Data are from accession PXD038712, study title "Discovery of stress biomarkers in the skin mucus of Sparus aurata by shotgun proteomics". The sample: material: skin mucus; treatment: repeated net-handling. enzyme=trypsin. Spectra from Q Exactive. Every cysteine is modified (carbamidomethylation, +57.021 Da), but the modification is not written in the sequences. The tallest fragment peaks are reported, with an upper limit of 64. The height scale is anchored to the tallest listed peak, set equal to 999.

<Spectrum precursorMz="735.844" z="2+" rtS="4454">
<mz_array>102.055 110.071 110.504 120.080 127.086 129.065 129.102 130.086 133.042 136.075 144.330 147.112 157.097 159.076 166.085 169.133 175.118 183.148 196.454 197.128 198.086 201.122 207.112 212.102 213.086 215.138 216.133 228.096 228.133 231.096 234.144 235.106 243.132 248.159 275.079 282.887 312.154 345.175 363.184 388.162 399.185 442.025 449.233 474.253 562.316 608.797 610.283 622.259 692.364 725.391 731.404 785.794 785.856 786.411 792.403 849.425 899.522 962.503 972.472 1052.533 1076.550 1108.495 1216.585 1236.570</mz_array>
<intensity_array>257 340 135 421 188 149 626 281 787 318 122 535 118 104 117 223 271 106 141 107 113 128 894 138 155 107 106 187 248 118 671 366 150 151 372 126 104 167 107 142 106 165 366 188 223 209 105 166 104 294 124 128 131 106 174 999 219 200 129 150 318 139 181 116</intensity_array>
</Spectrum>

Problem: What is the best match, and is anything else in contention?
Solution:
#1 SFCNLGTELSQSK [strong, 90%]

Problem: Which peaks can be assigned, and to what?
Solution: imm(E) = 102.055; imm(F) = 120.080; y1-H2O+ = 129.102; y1-NH3+ = 130.086; imm(C(cam)) = 133.042; y1+ = 147.112; int(GT) = 159.076; int(LS) = 201.122; a2+ = 207.112; int(TE-H2O) = 213.086; int(EL-CO) = 215.138; y2-H2O+ = 216.133; int(NL) = 228.133; int(TE) = 231.096; y2+ = 234.144; b2+ = 235.106; int(EL) = 243.132; int(CN) = 275.079; y3-NH3+ = 345.175; int(CNL) = 388.162; y4+ = 449.233; y5+ = 562.316; y11-NH3++ = 610.283; b5+ = 622.259; y7+ = 792.403; y8+ = 849.425; y9+ = 962.503; y10+ = 1076.550; y11+ = 1236.570

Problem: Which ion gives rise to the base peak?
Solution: The ion y8+ accounts for m/z 849.425: the last 8 residues (GTELSQSK), charge 1+.

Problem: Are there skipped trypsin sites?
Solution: No missed cleavages.

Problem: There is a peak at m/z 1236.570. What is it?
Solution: The ion observed at m/z 1236.570 is y11+. It represents the last 11 residues (CNLGTELSQSK), charge 1+.